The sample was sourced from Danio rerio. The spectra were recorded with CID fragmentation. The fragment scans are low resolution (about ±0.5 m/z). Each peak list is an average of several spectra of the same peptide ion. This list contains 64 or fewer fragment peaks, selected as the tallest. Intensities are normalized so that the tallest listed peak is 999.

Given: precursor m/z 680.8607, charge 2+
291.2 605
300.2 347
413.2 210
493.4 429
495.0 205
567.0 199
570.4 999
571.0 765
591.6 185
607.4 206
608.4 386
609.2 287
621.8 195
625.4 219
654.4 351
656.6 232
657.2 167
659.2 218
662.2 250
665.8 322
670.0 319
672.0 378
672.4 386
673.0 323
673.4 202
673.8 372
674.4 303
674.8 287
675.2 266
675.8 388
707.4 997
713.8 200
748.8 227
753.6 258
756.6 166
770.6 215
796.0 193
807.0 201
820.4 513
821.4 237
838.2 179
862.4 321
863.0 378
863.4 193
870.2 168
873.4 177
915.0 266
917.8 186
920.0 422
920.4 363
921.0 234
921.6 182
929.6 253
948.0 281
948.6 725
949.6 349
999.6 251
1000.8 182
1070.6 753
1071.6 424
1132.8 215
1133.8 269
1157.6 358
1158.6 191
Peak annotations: y3 +SGK (291.2); y5 +MA (493.4); y6 +D (608.4); y7 +V (707.4); y8 +I (820.4); y9 +Q (948.6); y11++ +AL (567.0); b3 +DIA (300.2); b4 +L (413.2); b6 +QI (654.4); b7 +V (753.6); b9 +DM (999.6); b10 +A (1070.6); b11 +S (1157.6); parent-H2O++ (672.0); y8 M+1 (821.4); y9 M+1 (949.6); b10 M+1 (1071.6); b11 M+1 (1158.6)
Best hit: DIALQIVDMASGK 99%
Calculated monoisotopic mass: 1359.7068 Da
Explained intensity: 39%
Bonds covered: 10 of 12
Order not fixed by the main ion series: D1-I2, G12-K13